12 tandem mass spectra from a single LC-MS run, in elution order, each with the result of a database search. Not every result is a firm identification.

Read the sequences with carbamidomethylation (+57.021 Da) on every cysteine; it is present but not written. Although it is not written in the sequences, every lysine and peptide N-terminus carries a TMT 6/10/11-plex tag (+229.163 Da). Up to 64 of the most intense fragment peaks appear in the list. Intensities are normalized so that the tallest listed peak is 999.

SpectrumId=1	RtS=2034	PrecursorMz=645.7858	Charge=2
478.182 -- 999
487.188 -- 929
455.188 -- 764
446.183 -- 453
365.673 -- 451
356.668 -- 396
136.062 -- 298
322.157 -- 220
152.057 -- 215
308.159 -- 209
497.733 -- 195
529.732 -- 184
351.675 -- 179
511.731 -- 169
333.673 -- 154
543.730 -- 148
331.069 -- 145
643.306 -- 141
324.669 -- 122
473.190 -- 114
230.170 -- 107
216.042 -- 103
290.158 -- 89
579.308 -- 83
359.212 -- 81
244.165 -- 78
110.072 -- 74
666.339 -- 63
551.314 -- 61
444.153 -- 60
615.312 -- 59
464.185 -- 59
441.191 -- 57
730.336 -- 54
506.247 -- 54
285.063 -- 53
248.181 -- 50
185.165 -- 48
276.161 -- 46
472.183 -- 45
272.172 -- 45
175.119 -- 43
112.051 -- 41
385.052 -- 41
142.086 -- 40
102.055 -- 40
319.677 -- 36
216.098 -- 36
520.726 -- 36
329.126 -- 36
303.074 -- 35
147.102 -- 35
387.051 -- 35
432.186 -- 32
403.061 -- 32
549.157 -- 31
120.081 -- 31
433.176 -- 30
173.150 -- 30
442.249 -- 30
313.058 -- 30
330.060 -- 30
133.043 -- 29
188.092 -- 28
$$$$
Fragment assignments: 359.212 = b1, 506.247 = b2, 643.306 = b3, 730.336 = b4, 365.673 = b4 2+, 487.188 = b5 2+, 543.730 = b6 2+, 442.249 = b2-CH4SO, 579.308 = b3-CH4SO, 666.339 = b4-CH4SO, 356.668 = b4-H2O 2+, 478.182 = b5-H2O 2+, 615.312 = a3, 444.153 = int SY(+79.97)L, 102.055 = immonium E, 110.072 = immonium H, 216.042 = immonium Y(ph), 230.170 = whole tag
Peptide call: EM(+15.99)HSY(+79.97)LVS 98%

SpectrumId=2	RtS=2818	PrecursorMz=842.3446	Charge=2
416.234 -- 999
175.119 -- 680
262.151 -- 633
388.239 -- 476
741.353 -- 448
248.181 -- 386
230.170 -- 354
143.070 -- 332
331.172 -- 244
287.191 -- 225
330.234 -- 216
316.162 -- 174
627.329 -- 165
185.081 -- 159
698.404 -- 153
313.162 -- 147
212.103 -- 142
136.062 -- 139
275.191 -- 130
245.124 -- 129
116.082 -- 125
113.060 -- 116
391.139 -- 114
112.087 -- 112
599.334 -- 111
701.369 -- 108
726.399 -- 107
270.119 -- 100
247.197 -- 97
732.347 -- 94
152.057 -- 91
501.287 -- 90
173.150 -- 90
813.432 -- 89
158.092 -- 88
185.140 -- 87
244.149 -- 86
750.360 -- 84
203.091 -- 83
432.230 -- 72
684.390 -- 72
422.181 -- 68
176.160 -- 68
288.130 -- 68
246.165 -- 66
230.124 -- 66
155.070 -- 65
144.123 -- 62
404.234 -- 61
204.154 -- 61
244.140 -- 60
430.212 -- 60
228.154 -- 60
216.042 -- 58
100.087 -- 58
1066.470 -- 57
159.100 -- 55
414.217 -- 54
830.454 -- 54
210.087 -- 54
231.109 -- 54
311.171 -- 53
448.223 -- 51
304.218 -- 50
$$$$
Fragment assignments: none
Peptide call: no peptide assigned

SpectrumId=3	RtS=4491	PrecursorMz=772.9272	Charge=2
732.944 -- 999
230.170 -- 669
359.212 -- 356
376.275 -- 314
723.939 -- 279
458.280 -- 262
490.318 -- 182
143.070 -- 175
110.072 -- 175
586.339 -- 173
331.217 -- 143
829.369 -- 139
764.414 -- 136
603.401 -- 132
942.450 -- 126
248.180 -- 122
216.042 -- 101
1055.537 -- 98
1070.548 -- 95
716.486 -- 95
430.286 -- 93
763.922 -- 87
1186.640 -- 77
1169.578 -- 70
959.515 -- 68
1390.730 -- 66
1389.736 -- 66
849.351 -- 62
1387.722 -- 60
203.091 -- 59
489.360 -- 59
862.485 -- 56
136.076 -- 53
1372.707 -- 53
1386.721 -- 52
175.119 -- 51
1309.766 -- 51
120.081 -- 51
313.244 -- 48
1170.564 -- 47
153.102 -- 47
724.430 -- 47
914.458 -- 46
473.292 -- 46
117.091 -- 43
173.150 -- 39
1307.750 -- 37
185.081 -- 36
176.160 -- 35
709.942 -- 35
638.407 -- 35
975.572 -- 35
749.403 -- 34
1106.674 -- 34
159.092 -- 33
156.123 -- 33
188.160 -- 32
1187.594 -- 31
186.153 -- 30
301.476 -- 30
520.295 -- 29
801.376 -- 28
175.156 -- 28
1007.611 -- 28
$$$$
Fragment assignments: 376.275 = y1, 490.318 = y2, 603.401 = y3, 716.486 = y4, 959.515 = y5, 1186.640 = y7, 359.212 = b1, 458.280 = b2, 586.339 = b3, 829.369 = b4, 942.450 = b5, 1055.537 = b6, 1169.578 = b7, 473.292 = y2-NH3, 1070.548 = y6-NH3, 331.217 = a1, 430.286 = a2, 801.376 = a4, 914.458 = a5, 723.939 = prec-H3PO4 2+, 763.922 = prec-H2O 2+, 764.414 = prec-NH3 2+, 136.076 = immonium Y, 216.042 = immonium Y(ph), 230.170 = whole tag
Peptide call: EVQY(+79.97)LLNK 99%

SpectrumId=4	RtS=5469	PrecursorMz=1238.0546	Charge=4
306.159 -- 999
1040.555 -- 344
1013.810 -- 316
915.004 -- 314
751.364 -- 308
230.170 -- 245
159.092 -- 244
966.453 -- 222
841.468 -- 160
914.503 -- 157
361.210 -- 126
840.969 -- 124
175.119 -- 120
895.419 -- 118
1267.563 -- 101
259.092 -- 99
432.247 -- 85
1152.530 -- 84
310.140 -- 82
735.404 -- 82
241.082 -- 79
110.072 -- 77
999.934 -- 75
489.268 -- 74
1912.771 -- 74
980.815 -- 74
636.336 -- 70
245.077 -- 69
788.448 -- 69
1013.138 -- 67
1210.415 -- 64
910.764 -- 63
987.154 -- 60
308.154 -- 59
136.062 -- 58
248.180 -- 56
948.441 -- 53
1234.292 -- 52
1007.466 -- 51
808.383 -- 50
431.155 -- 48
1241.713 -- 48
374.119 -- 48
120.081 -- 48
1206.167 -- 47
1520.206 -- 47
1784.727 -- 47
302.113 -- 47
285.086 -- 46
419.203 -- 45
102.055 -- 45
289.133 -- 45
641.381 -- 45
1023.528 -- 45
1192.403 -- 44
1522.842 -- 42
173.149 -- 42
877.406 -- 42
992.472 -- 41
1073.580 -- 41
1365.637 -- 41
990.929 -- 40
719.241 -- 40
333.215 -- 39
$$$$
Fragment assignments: 175.119 = y1, 306.159 = y2, 1040.555 = y10, 840.969 = y14 2+, 914.503 = y15 2+, 948.441 = y22 3+, 1013.138 = y24 3+, 361.210 = b1, 432.247 = b2, 489.268 = b3, 636.336 = b4, 751.364 = b5, 808.383 = b6, 895.419 = b7, 966.453 = b8, 1152.530 = b9, 1267.563 = b10, 1912.771 = b15, 289.133 = y2-NH3, 1023.528 = y10-NH3, 877.406 = b7-H2O, 333.215 = a1, 241.082 = int EE-H2O, 245.077 = int DE, 259.092 = int EE, 302.113 = int WD, 310.140 = int PPD, 374.119 = int DEE, 431.155 = int WDE, 641.381 = int PGKE, 102.055 = immonium E, 110.072 = immonium H, 120.081 = immonium F, 159.092 = immonium W, 230.170 = whole tag, 841.468 = y14 2+ iso1, 915.004 = y15 2+ iso1
Peptide call: MAGFDGSAWDEEEEEPPDHQYY(+79.97)NDFPGKEPPLGGVVDMR 45% / MAGFDGSAWDEEEEEPPDHQY(+79.97)YNDFPGKEPPLGGVVDMR 45%
Too few site-determining ions to place the modification firmly.

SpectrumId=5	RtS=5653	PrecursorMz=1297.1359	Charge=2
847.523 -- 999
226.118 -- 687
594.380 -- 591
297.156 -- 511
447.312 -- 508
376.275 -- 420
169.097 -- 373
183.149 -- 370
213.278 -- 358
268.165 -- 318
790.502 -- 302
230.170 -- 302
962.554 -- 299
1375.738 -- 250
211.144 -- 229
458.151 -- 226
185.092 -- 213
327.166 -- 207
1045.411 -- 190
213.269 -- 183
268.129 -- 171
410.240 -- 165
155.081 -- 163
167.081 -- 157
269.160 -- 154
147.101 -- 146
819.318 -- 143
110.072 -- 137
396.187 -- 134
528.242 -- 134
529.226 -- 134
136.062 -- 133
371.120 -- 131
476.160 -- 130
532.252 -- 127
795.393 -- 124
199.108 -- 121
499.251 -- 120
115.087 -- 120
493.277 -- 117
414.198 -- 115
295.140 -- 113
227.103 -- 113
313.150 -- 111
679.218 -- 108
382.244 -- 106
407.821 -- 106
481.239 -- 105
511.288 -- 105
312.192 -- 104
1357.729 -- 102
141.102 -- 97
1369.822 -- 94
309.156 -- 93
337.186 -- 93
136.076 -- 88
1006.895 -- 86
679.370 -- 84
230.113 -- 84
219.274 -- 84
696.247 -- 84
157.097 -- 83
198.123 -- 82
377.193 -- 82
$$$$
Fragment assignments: none
Peptide call: no peptide assigned

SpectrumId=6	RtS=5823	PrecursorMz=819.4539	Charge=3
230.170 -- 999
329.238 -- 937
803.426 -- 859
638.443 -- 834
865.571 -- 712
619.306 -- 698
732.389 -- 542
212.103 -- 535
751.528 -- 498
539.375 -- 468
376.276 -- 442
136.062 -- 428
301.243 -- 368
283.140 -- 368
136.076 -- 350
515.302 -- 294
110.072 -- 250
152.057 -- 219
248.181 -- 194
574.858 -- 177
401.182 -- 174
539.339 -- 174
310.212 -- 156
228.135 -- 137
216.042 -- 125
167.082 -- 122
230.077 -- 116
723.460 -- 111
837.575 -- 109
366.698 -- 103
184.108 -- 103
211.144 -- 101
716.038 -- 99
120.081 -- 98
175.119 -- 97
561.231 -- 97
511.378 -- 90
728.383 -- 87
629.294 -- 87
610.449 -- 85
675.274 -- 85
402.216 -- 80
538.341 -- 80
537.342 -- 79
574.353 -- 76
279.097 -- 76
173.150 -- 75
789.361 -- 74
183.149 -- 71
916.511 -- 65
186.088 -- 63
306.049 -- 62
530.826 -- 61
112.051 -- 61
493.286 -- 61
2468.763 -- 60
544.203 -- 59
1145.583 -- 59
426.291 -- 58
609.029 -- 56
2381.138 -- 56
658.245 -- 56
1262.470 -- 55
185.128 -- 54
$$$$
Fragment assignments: 376.276 = y1, 619.306 = y2, 732.389 = y3, 366.698 = y3 2+, 803.426 = y4, 402.216 = y4 2+, 916.511 = y5, 1145.583 = y7, 329.238 = b1, 426.291 = b2, 539.375 = b3, 638.443 = b4, 751.528 = b5, 865.571 = b6, 301.243 = a1, 511.378 = a3, 610.449 = a4, 837.575 = a6, 183.149 = int PI-CO, 184.108 = int NP-CO, 185.128 = int LA, 186.088 = int NA, 211.144 = int PI, 212.103 = int NP, 228.135 = int IN, 230.077 = int DN, 279.097 = int YD, 283.140 = int PNA, 310.212 = int PIV, 537.342 = int PIVIN, 561.231 = int PNAYD, 675.274 = int PNAYDN, 136.076 = immonium Y, 216.042 = immonium Y(ph), 230.170 = whole tag, 538.341 = int PIVIN iso1
Peptide call: VPIVINPNAYDNLAIY(+79.97)K isolated at M+1 90%

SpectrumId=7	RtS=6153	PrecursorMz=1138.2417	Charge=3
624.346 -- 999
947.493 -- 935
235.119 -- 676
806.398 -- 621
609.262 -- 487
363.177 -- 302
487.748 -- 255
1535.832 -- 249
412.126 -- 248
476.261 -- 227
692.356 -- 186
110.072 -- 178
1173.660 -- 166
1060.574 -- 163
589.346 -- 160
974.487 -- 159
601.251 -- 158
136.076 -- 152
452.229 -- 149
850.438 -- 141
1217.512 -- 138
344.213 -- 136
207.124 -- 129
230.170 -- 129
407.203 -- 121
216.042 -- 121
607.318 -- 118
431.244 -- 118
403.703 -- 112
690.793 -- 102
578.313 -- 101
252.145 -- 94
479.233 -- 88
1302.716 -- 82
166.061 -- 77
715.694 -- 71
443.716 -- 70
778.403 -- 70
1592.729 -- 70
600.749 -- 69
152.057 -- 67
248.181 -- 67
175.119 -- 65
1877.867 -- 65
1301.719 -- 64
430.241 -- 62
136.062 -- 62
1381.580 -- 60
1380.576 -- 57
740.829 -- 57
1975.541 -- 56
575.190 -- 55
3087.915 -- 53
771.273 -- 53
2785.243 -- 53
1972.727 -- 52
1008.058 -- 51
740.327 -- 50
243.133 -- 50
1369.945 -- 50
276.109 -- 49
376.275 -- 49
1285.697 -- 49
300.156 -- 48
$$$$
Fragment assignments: 175.119 = y1, 430.241 = y4, 624.346 = y6, 850.438 = y8, 947.493 = y9, 1060.574 = y10, 1173.660 = y11, 1301.719 = y12, 1535.832 = y14, 344.213 = b1, 431.244 = b2, 578.313 = b3, 692.356 = b4, 806.398 = b5, 974.487 = b7, 1217.512 = b8, 1380.576 = b9, 1592.729 = b11, 1877.867 = b14, 607.318 = y6-NH3, 1008.058 = y19-H2O 2+, 778.403 = a5, 207.124 = int PH-CO, 235.119 = int PH, 243.133 = int LE, 300.156 = int LEG, 363.177 = int PHQ, 412.126 = int PAY(+79.97), 476.261 = int PHQL, 575.190 = int PAY(+79.97)Y, 589.346 = int PHQLL, 110.072 = immonium H, 136.076 = immonium Y, 216.042 = immonium Y(ph), 230.170 = whole tag, 1302.716 = y12 iso1, 1381.580 = b9 iso1
Peptide call: NSFNNPAY(+79.97)YVLEGVPHQLLPPEPPSPAR 98%

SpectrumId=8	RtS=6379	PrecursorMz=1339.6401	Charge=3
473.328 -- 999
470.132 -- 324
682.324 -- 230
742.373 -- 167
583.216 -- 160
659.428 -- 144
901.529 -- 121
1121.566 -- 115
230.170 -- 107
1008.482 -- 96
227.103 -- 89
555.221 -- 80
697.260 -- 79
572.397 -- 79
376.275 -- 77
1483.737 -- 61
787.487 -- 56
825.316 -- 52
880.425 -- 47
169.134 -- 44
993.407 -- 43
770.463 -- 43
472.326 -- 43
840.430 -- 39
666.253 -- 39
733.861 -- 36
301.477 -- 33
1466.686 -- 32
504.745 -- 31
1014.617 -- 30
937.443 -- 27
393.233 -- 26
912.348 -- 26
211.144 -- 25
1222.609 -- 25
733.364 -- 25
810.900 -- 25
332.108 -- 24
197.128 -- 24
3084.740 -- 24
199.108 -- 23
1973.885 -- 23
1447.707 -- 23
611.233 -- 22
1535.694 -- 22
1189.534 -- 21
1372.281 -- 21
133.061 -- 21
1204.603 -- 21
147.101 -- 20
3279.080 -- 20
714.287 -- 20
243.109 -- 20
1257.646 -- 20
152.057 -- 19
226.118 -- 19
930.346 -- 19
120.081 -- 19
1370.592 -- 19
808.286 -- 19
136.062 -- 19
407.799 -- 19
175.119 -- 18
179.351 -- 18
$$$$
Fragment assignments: 376.275 = y1, 473.328 = y2, 572.397 = y3, 659.428 = y4, 787.487 = y5, 901.529 = y6, 1014.617 = y7, 1257.646 = y8, 1483.737 = y10, 742.373 = y10 2+, 840.430 = y12 2+, 393.233 = b1, 682.324 = b4, 880.425 = b6, 937.443 = b7, 1008.482 = b8, 1121.566 = b9, 1222.609 = b10, 1466.686 = b12, 770.463 = y5-NH3, 733.364 = y10-H2O 2+, 733.861 = y10-NH3 2+, 1204.603 = b10-H2O, 1535.694 = b13-H3PO4, 169.134 = int PV-CO, 197.128 = int PV, 199.108 = int PT, 211.144 = int LP, 227.103 = int PE, 243.109 = int NQ, 332.108 = int DDT, 470.132 = int PEY(+79.97), 583.216 = int PEY(+79.97)I, 666.253 = int PVPEY(+79.97), 697.260 = int PEY(+79.97)IN, 825.316 = int PEY(+79.97)INQ, 120.081 = immonium F, 230.170 = whole tag
Peptide call: YSSDPTGALTEDS(+79.97)IDDTFLPVPEY(+79.97)INQSVPK 65% / YSSDPTGALTEDSIDDT(+79.97)FLPVPEY(+79.97)INQSVPK 25%
Too few site-determining ions to place the modification firmly.

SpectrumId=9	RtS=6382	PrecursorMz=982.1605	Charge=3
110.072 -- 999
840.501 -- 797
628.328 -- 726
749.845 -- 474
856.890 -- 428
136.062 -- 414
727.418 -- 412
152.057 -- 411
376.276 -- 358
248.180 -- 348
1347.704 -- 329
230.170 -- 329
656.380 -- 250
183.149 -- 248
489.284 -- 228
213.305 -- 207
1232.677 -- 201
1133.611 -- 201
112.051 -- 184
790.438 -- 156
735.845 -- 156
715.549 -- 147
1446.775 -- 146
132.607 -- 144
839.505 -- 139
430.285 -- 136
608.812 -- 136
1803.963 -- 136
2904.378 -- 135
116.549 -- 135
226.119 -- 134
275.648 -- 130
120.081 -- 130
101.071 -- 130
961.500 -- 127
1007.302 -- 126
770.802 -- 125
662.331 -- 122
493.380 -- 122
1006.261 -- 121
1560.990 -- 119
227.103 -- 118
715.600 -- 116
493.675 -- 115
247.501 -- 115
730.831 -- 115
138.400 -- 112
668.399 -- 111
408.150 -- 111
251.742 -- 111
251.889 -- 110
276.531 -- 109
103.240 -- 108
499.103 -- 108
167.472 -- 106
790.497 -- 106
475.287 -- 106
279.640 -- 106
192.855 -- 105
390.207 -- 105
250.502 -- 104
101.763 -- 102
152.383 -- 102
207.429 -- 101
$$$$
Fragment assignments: 390.207 = y4, 790.438 = y8, 1133.611 = y11, 1232.677 = y12, 1347.704 = y13, 1446.775 = y14, 430.285 = b2, 656.380 = b4, 727.418 = b5, 840.501 = b6, 628.328 = b9 2+, 749.845 = b10 2+, 856.890 = b12 2+, 227.103 = int PE, 110.072 = immonium H, 230.170 = whole tag
Peptide call: VTPEALHYDY(+79.97)VDVETLTSIVSAGR 95% / VTPEALHY(+79.97)DYVDVETLTSIVSAGR 5%
Too few site-determining ions to place the modification firmly.

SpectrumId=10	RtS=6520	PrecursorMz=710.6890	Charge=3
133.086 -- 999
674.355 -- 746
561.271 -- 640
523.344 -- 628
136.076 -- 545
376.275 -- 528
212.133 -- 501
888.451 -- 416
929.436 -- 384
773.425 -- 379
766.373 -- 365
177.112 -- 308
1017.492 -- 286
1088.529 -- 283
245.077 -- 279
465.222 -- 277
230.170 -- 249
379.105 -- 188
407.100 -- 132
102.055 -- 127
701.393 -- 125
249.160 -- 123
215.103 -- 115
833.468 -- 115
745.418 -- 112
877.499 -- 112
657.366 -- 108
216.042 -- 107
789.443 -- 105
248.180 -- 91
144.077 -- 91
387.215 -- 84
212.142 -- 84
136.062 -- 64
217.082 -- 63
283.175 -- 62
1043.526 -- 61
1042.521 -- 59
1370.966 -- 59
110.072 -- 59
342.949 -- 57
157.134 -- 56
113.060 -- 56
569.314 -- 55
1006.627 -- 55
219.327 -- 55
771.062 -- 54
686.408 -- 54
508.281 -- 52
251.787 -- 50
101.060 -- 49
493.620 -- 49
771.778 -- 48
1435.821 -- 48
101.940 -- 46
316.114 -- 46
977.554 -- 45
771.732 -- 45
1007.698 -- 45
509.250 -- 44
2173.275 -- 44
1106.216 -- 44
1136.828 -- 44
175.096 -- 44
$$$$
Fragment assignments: 376.275 = y1, 523.344 = y2, 766.373 = y3, 929.436 = y4, 465.222 = y4 2+, 1042.521 = y5, 561.271 = b3, 674.355 = b4, 773.425 = b5, 888.451 = b6, 1017.492 = b7, 1088.529 = b8, 215.103 = int VD, 217.082 = int TD, 245.077 = int DE, 316.114 = int DEA, 379.105 = int YY(+79.97)-CO, 407.100 = int YY(+79.97), 102.055 = immonium E, 136.076 = immonium Y, 216.042 = immonium Y(ph), 230.170 = whole tag, 1043.526 = y5 iso1
Peptide call: DTDIVDEAIYY(+79.97)FK 95%

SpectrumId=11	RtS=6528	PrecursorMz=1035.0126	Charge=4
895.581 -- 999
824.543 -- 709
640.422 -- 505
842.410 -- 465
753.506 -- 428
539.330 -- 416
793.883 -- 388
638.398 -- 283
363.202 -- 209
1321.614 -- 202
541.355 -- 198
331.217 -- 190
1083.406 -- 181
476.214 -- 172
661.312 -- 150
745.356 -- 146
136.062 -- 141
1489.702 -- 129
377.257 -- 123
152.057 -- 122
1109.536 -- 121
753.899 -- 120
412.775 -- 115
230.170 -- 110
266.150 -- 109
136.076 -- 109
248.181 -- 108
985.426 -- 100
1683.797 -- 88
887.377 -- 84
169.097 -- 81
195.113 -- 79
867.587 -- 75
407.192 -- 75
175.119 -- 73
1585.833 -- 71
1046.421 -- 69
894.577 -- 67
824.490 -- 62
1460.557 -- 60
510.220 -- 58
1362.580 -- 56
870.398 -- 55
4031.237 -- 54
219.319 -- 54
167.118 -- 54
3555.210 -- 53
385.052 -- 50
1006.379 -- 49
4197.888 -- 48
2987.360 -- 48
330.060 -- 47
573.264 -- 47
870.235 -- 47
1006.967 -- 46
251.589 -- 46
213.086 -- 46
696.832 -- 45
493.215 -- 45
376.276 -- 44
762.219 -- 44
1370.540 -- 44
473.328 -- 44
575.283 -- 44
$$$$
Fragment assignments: 175.119 = y1, 539.330 = y5, 638.398 = y6, 1109.536 = y9, 1321.614 = y11, 661.312 = y11 2+, 696.832 = y12 2+, 1489.702 = y13, 745.356 = y13 2+, 793.883 = y14 2+, 842.410 = y15 2+, 331.217 = b1, 541.355 = b3, 640.422 = b4, 753.506 = b5, 824.543 = b6, 895.581 = b7, 867.587 = a7, 167.118 = int PP-CO, 169.097 = int AP, 195.113 = int PP, 213.086 = int PD, 266.150 = int APP, 363.202 = int APPP, 407.192 = int PPPD, 510.220 = int PPAED, 575.283 = int PPPAPD, 136.076 = immonium Y, 230.170 = whole tag
Peptide call: TPLVLAAPPPDSPPAEDVY(+79.97)DVPPPAPDLY(+79.97)DVPPGLR 70% / TPLVLAAPPPDS(+79.97)PPAEDVYDVPPPAPDLY(+79.97)DVPPGLR 20%
Too few site-determining ions to place the modification firmly.

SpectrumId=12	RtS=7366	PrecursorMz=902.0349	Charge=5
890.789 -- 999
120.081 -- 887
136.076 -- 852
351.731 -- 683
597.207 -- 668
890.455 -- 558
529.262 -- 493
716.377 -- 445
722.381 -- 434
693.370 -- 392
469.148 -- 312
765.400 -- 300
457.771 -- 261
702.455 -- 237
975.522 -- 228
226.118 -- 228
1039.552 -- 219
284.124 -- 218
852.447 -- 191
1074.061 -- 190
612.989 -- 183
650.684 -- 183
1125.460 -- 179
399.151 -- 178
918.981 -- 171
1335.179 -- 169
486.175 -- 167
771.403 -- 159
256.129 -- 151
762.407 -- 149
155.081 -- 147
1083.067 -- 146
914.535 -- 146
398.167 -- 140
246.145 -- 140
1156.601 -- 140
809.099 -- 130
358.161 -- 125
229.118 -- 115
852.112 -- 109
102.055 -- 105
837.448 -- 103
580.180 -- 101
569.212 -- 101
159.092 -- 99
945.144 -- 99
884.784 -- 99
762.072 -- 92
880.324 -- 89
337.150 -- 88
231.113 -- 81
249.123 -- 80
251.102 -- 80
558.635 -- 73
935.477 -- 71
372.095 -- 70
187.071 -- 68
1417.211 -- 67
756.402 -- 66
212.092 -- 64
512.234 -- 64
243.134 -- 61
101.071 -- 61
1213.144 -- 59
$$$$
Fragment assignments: 246.145 = y2, 529.262 = y5, 1125.460 = y9, 702.455 = b2, 351.731 = b2 2+, 914.535 = b4, 457.771 = b4 2+, 837.448 = b10 2+, 558.635 = b10 3+, 918.981 = b11 2+, 612.989 = b11 3+, 975.522 = b12 2+, 650.684 = b12 3+, 1039.552 = b13 2+, 693.370 = b13 3+, 1083.067 = b14 2+, 722.381 = b14 3+, 1156.601 = b15 2+, 771.403 = b15 3+, 1213.144 = b16 2+, 809.099 = b16 3+, 852.112 = b17 3+, 1335.179 = b18 2+, 890.455 = b18 3+, 229.118 = y2-NH3, 358.161 = y3-NH3, 512.234 = y5-NH3, 1074.061 = b14-H2O 2+, 155.081 = int PG, 187.071 = int GE, 226.118 = int PQ, 231.113 = int TF-H2O, 243.134 = int LE, 249.123 = int TF, 284.124 = int PGE, 372.095 = int QY(+79.97), 398.167 = int PGEN, 469.148 = int PQY(+79.97), 597.207 = int PQY(+79.97)Q, 101.071 = immonium Q, 102.055 = immonium E, 120.081 = immonium F, 136.076 = immonium Y, 852.447 = b17 3+ iso1, 890.789 = b18 3+ iso1
Peptide call: KDPDERPTFEYIQSFLEDYFTATEPQY(+79.97)QPGENL 85%

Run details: The sample comes from Homo sapiens. Recorded for this sample: strain: patient-derived xenograft line GBM84; material: glioblastoma xenograft tumour tissue; health: glioblastoma; method: TMT10plex labelling. Cleaved with trypsin. The fragments were produced by HCD.